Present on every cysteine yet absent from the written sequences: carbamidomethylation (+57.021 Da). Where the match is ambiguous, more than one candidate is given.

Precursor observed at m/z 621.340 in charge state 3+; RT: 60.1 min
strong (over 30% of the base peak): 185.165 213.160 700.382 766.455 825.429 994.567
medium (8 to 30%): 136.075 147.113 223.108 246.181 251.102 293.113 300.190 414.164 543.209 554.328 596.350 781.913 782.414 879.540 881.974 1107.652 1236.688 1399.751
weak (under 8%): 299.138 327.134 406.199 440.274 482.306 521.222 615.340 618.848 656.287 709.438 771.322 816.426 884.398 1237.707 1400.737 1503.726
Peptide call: VLSYYELDLGLNHVVK
Conf.: 0.99
Elemental formula: C87H136N20O25; Theoretical neutral mass: 1860.9985 Da; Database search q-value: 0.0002; Protein: Pre-mRNA-splicing factor prp12 (prp12, Q9UTT2); Residues: 213-228; Stretches of unproven order: H13-V14
Fragment annotation: 136.075 is imm(Y), 147.113 is y1, 185.165 is a2, 213.160 is b2, 223.108 is internal SY-CO, 246.181 is y2, 251.102 is internal SY, 293.113 is internal YE, 299.138 is internal YY-CO, 300.190 is b3, 327.134 is internal YY, 406.199 is internal YEL, 414.164 is internal SYY, 440.274 is y8 2+, 482.306 is y4, 521.222 is internal YELD, 543.209 is internal SYYE, 554.328 is y10 2+, 596.350 is y5, 615.340 is p-H2O 3+, 618.848 is y11 2+, 700.382 is y12 2+, 709.438 is y6, 766.455 is y7, 781.913 is y13 2+, 782.414 is y13 2+ isotope, 816.426 is y14-H2O 2+, 825.429 is y14 2+, 879.540 is y8, 881.974 is y15 2+, 994.567 is y9, 1107.652 is y10, 1236.688 is y11, 1399.751 is y12

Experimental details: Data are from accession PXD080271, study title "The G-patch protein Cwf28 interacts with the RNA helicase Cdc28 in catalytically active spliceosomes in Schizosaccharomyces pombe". This one is from Schizosaccharomyces pombe. Conditions of this sample: strain: h- cwf28-TAP::KanMX4; genotype: Cwf28 C-terminally TAP-tagged; material: tandem affinity purification eluate from cells; treatment: bait: Cwf28-TAP; medium: YE + 5S, 32 °C; extract: tandem affinity purification, tryptic digest. The proteins had been digested by trypsin. Acquisition: HCD on LTQ Orbitrap Elite.